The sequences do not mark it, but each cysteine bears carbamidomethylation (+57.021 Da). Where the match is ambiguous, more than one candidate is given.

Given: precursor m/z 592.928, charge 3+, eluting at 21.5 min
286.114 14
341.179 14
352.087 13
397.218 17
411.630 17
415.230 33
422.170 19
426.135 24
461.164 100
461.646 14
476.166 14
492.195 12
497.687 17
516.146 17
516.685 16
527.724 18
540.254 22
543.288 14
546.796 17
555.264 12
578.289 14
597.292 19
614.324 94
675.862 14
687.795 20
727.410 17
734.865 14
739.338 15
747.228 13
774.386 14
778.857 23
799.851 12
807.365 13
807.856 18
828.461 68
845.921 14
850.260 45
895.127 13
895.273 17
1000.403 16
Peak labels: 341.179 (y(3)-NH3), 397.218 (y(4)-H2O), 415.230 (y(4)), 516.685 (b(9)-H2O²⁺), 543.288 (y(5)), 597.292 (y(6)-NH3), 614.324 (y(6)), 727.410 (y(7)), 778.857 (y(14)²⁺), 807.365 (y(15)²⁺), 828.461 (y(8)), 850.260 (b(7))
Interpretation: YGCCHDGVTIAQGPNK
Confidence: almost certain, 99%
Modified residues: only the fixed ones; Molecular formula: C73H113N23O25S2; Calculated monoisotopic mass: 1775.7719 Da; Matched intensity: 42%; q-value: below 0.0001; Order not shown by the fragments: C3-G7, G13-K16

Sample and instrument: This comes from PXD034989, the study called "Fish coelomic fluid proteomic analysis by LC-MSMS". enzyme=trypsin. For these measurements the instrument was timsTOF Pro.